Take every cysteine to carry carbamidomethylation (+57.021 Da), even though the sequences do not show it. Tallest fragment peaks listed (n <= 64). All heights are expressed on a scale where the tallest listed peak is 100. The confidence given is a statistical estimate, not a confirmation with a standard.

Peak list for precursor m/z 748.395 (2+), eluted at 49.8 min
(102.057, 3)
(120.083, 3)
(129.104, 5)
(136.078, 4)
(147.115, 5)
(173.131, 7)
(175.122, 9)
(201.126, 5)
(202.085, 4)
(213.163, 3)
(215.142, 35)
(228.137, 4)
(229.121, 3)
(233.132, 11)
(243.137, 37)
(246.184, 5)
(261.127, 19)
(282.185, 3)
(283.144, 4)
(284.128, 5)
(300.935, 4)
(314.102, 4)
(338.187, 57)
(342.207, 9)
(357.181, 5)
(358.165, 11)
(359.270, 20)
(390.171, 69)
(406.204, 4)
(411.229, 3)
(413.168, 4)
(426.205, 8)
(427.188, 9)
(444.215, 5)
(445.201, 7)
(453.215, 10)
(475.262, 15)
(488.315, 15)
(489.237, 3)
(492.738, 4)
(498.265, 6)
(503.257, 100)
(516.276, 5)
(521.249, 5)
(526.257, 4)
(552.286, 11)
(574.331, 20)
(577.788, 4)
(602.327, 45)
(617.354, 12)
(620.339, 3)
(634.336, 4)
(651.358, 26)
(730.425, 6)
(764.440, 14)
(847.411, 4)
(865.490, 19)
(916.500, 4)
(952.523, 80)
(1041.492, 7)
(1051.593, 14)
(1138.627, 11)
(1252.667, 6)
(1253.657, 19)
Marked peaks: y1 at 175.122, y5 at 617.354, y7 at 847.411, y8++ at 492.738, y9 at 1041.492, y9++ at 521.249, y10++ at 577.788, y11++ at 634.336, b2 at 229.121, b3 at 342.207, a2 at 201.126
Call: LDILGHDDPTMIR
Reliability: 0.99
Not ruled out: none close
Calculated mass: 1494.7501 Da
Share of listed intensity explained: 7%
Bonds covered: 7 of 12
Protein: DNA polymerase III PolC-type (polC, A0A1D2JQL0)
Protein positions: 1092-1104
Species: Brochothrix thermosphacta
Stretches of unproven order: L1-D2, P9-I12

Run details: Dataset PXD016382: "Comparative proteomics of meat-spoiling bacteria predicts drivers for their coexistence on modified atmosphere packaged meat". Sample conditions: material: bacterial cells; medium: meat simulation medium; time: exponential growth phase. Digestion was done with trypsin. The instrument was Q Exactive HF-X, and the fragmentation method was HCD.